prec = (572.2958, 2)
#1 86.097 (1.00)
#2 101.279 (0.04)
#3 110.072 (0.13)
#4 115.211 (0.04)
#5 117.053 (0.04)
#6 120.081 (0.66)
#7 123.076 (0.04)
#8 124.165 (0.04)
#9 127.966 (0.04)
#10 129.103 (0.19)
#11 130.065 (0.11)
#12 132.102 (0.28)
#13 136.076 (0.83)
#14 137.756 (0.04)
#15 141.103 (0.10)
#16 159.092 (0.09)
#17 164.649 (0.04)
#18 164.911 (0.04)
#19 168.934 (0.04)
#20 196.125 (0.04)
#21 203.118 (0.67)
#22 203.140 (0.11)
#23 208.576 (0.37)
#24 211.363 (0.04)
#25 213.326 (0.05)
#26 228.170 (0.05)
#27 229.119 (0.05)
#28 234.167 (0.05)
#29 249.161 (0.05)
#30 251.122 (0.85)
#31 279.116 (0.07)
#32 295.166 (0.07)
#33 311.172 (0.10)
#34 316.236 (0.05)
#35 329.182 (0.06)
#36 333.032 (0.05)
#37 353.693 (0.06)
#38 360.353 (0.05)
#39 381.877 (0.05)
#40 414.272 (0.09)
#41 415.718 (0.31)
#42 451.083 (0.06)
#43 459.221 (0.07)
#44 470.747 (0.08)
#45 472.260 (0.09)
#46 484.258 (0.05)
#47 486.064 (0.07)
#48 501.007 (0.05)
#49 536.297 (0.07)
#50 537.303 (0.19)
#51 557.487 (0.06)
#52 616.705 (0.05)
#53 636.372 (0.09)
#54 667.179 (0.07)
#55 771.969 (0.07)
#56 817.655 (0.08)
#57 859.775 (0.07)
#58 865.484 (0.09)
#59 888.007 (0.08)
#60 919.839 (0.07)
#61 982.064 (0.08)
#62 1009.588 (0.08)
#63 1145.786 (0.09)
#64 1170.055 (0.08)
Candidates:
#1 FMTQVKNYL (confidence 95%)
Mods: none | Precursor error: -2.1 ppm | Matched intensity: 49% | Bonds covered: 5 of 8 | Taxon: Homo sapiens | Precursor neutral mass: 1142.577 Da | Residues whose order the peaks leave open: F1-M2, T3-Q4, K6-N7
Assigned peaks: 86.097: imm L/I | 120.081: imm F | 132.102: y1 | 136.076: imm Y | 228.170: internal VK | 251.122: a2 | 279.116: b2 | 295.166: y2 | 311.172: internal TQV-H2O | 329.182: internal TQV | 537.303: y4 | 636.372: y5 | 865.484: y7

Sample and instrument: The sample derives from Homo sapiens. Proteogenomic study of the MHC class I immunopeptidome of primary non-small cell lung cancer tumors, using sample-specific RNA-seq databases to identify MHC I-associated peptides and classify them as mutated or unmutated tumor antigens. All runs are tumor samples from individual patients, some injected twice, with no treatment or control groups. Sample conditions: material: lung tumor tissue; clinical group: non-small cell lung carcinoma; extract: MHC class I immunoprecipitation (W6/32), eluted peptides. The peptides were measured without protease digestion. Spectra were acquired on orbitrap.